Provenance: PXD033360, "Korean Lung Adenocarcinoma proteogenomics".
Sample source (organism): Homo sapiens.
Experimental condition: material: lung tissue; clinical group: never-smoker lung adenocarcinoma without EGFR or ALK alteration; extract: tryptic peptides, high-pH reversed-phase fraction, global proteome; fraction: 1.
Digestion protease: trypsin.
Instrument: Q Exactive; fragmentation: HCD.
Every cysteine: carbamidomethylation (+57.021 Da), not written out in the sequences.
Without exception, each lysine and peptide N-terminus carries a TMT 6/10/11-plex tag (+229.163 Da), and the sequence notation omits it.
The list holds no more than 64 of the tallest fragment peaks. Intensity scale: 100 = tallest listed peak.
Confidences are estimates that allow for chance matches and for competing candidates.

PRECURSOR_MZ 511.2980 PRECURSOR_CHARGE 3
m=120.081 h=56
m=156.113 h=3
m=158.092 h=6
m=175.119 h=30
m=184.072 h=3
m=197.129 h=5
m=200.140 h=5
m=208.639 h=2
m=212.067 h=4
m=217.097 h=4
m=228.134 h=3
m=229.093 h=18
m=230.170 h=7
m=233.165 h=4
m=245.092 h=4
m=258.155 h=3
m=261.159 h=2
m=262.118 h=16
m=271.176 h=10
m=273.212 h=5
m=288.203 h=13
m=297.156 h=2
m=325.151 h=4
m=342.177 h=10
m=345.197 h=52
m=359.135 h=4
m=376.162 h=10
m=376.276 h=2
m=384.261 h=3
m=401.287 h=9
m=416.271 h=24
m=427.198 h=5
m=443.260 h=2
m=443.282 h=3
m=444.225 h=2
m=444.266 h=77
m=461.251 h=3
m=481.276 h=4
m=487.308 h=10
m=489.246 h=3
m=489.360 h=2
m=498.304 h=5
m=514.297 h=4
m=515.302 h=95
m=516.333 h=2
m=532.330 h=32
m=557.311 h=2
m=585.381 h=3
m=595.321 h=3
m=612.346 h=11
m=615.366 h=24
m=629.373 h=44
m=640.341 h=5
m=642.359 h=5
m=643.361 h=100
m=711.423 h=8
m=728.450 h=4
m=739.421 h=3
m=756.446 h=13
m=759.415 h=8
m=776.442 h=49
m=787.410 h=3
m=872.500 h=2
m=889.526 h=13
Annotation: y1 +R = 175.119; y2 +L = 288.203; y3 +I = 401.287; y5 +NN = 629.373; y6 +F = 776.442; y7 +I = 889.526; b1 +D = 345.197; b2 +V = 444.266; b3 +A = 515.302; b4 +Q = 643.361; b5 +I = 756.446; y1-NH3 = 158.092; y2-NH3 = 271.176; y3-NH3 = 384.261; y4-NH3 = 498.304; y5-NH3 = 612.346; y6-NH3 = 759.415; y7-NH3 = 872.500; b5-NH3 = 739.421; a2 = 416.271; a3 = 487.308; a4 = 615.366; a5 = 728.450; internal-NI-CO = 200.140; internal-NI = 228.134; internal-NN = 229.093; internal-IF-CO = 233.165; internal-IF = 261.159; internal-FN = 262.118; internal-NNI = 342.177; internal-FNN = 376.162; internal-IFNN = 489.246; imm(F) = 120.081; tag ion = 230.170
Best hit: DVAQIFNNILR, probability 0.99
Modified residues: only the fixed ones
Calculated mass: 1530.8721 Da
Error: +0.0 ppm
Cleavages seen: 9 of 10
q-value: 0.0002
Species: Homo sapiens
Observed mass: 1530.872 Da